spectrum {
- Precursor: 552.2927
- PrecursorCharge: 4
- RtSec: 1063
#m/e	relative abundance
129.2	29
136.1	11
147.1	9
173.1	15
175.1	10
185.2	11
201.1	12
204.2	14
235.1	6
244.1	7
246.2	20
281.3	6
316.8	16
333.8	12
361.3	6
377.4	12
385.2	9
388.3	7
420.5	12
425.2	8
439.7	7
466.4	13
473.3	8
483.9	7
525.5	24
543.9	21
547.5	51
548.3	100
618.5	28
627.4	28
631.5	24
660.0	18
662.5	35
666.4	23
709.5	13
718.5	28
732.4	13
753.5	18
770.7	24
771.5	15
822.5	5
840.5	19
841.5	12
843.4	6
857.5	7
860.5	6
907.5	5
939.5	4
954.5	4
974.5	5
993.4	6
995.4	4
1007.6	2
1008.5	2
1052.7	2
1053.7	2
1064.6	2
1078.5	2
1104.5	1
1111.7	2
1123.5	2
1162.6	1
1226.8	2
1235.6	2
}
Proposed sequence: EGKGPEERPSSVLSSLSYRK
Certainty: near certain
Chemical formula: C94H156N28O33
Cleavages seen: 11 of 19
Source protein: Unconventional myosin-XVIIIa (Myo18a, A0A4Y5WWJ7)
Location: 1983-2002
Species: Mus musculus
Residues the ladder does not order: E1-K3, G4-P5, E6-R8, L16-S17, Y18-R19
Marked peaks: 129.2 = y1-18 | 136.1 = Y immonium | 147.1 = y1 | 235.1 = b5^2+ | 333.8 = y5^2+ | 377.4 = y6^2+ | 466.4 = y3 | 525.5 = b10-18^2+ | 547.5 = prec-18^4+ | 618.5 = b12-18^2+ | 627.4 = b12^2+ | 631.5 = y17^3+ | 662.5 = y12^2+ | 666.4 = y5 | 709.5 = b7-18 | 718.5 = b14-18^2+ | 753.5 = y6 | 822.5 = y7-18 | 840.5 = y7 | 841.5 = y7 13C | 860.5 = y15-18^2+ | 1052.7 = y9 | 1053.7 = y9 13C | 1226.8 = y11 | 1235.6 = b12-18

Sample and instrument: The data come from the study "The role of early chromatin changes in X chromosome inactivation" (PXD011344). Taxonomy: Mus musculus. Sample details: strain: TX1072 female embryonic stem cell line or derived clone; material: embryonic stem cell nuclear extract; extract: anti-FLAG immunoprecipitation, on-bead digest. The proteins underwent trypsin digestion. Measured on Orbitrap Fusion (HCD). MS2 resolution: low (0.5 m/z tolerance).